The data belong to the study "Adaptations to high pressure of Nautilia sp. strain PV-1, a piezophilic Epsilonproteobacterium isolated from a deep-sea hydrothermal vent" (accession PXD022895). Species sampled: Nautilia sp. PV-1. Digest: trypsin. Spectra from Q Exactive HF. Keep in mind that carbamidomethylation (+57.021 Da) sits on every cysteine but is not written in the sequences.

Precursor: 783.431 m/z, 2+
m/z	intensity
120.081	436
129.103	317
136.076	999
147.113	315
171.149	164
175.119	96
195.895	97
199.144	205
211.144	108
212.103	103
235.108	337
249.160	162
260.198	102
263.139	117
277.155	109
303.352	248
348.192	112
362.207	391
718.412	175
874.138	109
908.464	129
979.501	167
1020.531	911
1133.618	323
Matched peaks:
- 147.113: y1 +K
- 260.198: y2 +L
- 718.412: y6
- 1020.531: y10
- 1133.618: y11 +L
- 199.144: b2 +VV
- 362.207: b3 +Y
- 129.103: y1-H2O
- 171.149: a2
- 235.108: internal YA
- 263.139: internal VY
- 348.192: internal YAL
- 120.081: F immonium
- 136.076: Y immonium
Leading candidate: VVYALGGTSPVDFLK
Posterior probability: 99%
Alternative assignments: none
Modifications: none
Elemental formula: C74H116N16O21
Intensity explained: 79%
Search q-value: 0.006
Precursor neutral mass: 1564.847 Da